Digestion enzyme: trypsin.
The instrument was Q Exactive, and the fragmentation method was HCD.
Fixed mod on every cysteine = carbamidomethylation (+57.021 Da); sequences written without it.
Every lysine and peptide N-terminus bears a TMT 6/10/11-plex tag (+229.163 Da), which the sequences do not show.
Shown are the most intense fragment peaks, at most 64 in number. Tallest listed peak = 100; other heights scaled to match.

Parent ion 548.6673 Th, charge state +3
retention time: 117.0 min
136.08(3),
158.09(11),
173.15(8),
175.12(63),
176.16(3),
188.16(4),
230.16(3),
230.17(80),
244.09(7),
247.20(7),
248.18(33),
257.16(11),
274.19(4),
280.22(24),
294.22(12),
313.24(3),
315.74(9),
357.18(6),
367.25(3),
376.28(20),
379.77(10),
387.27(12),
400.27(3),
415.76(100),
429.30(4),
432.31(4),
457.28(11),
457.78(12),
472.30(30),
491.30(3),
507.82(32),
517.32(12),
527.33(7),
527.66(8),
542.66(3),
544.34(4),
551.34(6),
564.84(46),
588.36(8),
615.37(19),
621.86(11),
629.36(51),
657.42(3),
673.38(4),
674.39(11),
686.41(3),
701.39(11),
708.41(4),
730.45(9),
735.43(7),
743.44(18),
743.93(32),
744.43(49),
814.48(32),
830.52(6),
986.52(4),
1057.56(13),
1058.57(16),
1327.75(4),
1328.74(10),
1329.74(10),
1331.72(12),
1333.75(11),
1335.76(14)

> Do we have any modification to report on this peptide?
Nope.

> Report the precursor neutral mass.
The neutral mass is 1642.980 Da, from (m/z − 1.00728) × 3.

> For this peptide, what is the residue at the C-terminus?
R, that is, arginine.

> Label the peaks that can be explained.
175.12 [y1]; 274.19 [y2]; 387.27 [y3]; 701.39 [y6]; 814.48 [y7]; 986.52 [y9]; 1057.56 [y10]; 294.22 [b1(2+)]; 830.52 [b4]; 415.76 [b4(2+)]; 472.30 [b5(2+)]; 507.82 [b6(2+)]; 564.84 [b7(2+)]; 629.36 [b8(2+)]; 158.09 [y1-NH3]; 257.16 [y2-NH3]; 542.66 [prec-H2O(3+)]; 244.09 [int NE]; 357.18 [int NEL]; 230.17 [intact tag]; 1058.57 [y10 isotope]

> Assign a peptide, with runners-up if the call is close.
KAGDLANELVR, 0.99

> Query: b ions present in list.
b1, b4, b5, b6, b7 and b8.